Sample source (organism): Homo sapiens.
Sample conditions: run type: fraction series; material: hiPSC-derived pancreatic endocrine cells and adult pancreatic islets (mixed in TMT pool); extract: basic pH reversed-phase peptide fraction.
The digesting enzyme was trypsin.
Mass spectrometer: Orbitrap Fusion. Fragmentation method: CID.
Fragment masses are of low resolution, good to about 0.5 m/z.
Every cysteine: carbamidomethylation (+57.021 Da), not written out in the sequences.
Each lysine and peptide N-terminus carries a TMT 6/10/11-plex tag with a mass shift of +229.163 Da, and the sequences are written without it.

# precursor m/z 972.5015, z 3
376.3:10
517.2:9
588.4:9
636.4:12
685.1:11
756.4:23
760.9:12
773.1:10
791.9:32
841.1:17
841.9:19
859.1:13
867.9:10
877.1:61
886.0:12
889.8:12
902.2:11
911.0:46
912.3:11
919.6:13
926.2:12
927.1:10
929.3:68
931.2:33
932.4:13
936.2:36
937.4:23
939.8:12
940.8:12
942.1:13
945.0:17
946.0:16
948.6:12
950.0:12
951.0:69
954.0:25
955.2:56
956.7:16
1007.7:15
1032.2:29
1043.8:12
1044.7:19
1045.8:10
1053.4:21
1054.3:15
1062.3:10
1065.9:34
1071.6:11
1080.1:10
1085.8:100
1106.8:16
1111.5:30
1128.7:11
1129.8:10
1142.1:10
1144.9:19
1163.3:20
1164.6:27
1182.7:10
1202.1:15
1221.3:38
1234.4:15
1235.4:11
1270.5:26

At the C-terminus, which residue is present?
Lysine, written K.

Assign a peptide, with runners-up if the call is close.
YQDHLHQCAEAVAFDQNALVK
Posterior probability: 99%

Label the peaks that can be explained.
877.1 → b13(2+)
1221.3 → b19(2+)
791.9 → b11(2+)
1164.6 → b18(2+)
756.4 → b10(2+) or b4-NH3
636.4 → b3
760.9 → y18(3+)
376.3 → y1
588.4 → y3